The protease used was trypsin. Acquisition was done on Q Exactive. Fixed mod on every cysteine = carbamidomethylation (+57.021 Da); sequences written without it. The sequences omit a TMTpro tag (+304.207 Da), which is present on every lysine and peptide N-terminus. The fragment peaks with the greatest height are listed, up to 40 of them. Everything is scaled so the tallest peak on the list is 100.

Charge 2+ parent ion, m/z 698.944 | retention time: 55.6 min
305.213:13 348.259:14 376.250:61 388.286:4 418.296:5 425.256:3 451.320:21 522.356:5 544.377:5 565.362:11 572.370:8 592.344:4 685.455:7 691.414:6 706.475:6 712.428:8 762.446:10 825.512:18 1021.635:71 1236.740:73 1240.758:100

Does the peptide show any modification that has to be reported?
No, there is none to report.

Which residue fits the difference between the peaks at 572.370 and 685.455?
A gap of 113.085 fits leucine or isoleucine (L/I), residue mass 113.084.

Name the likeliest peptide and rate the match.
APVLFNK
Match confidence: 99%

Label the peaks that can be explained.
451.320 -> y1, 565.362 -> y2, 712.428 -> y3, 825.512 -> y4, 1021.635 -> y6, 376.250 -> b1, 572.370 -> b3, 685.455 -> b4, 348.259 -> a1, 544.377 -> a3, 305.213 -> whole tag

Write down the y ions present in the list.
y1, y2, y3, y4 and y6.

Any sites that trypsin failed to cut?
No.

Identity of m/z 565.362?
The ion y2 gives the peak at m/z 565.362; it corresponds to the last 2 residues (NK), charge 1+.

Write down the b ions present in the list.
b1, b3 and b4.